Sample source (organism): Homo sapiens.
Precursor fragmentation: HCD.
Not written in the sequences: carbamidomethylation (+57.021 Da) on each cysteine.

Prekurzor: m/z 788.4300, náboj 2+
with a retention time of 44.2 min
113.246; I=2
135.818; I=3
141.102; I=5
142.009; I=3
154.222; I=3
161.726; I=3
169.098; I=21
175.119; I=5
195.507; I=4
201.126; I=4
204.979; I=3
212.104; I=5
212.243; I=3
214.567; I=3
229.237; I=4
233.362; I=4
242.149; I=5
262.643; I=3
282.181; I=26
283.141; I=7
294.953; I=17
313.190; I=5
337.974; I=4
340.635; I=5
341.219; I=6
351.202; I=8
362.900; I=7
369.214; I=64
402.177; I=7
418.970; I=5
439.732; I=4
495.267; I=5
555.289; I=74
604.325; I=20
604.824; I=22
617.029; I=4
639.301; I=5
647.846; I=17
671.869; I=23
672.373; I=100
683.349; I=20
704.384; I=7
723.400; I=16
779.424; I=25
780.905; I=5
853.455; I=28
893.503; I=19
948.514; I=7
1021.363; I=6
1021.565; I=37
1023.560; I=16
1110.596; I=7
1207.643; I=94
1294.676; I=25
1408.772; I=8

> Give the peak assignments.
* 175.119 = y(1)+ +R
* 555.289 = y(5)+
* 683.349 = y(6)+ +Q
* 853.455 = y(8)+ +GL
* 1023.560 = y(10)+ +GL
* 1110.596 = y(11)+ +S
* 1207.643 = y(12)+ +P
* 604.325 = y(12)++
* 1294.676 = y(13)+ +S
* 647.846 = y(13)++
* 704.384 = y(14)++ +L
* 169.098 = b(2)+ +PA
* 282.181 = b(3)+ +L
* 369.214 = b(4)+ +S
* 723.400 = b(8)+
* 893.503 = b(10)+ +GL
* 1021.565 = b(11)+ +Q
* 351.202 = b(4)-H2O+
* 141.102 = a(2)+
* 341.219 = a(4)+
* 779.424 = prec-H2O++
* 242.149 = int. LQ
* 283.141 = int. QPG
* 604.824 = y(12)++ isotope

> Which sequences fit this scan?
* PALSPSGLGLQPGPER (confidence 99%)

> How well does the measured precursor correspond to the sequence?
With a calculated m/z of 788.4281, the error comes to +2.4 ppm.